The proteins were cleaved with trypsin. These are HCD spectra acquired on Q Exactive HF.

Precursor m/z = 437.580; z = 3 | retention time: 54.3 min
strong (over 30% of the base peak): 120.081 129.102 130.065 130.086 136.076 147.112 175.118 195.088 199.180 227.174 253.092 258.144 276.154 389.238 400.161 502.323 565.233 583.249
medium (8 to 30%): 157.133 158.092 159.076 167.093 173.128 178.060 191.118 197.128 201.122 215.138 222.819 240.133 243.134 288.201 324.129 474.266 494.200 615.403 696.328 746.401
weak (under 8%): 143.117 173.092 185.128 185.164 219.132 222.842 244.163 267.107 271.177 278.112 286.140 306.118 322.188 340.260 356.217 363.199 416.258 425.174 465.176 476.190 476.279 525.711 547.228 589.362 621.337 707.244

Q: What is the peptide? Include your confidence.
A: GHETSALLILEK, almost certain, 99%

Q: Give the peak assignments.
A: 129.102 (y1-H2O) | 147.112 (y1) | 389.238 (y3) | 258.144 (y2-H2O) | 276.154 (y2) | 565.233 (b6-H2O) | 502.323 (y4) | 130.086 (y1-NH3) | 195.088 (b2) | 583.249 (b6) | 615.403 (y5) | 324.129 (b3) | 696.328 (b7) | 167.093 (a2) | 494.200 (b5-H2O) | 340.260 (int. LLI) | 425.174 (b4) | 356.217 (int. ILE) | 306.118 (b3-H2O)

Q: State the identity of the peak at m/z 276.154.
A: That's y2 at m/z 276.154, in other words the last 2 residues (EK), charge 1+.

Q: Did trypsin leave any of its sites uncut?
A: Missed cleavages: none.

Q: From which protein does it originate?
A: Serine/threonine-protein phosphatase 6 regulatory ankyrin repeat subunit A (Ankrd28, Q505D1), residues 901 to 912.

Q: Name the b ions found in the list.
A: b2, b3, b4, b6 and b7.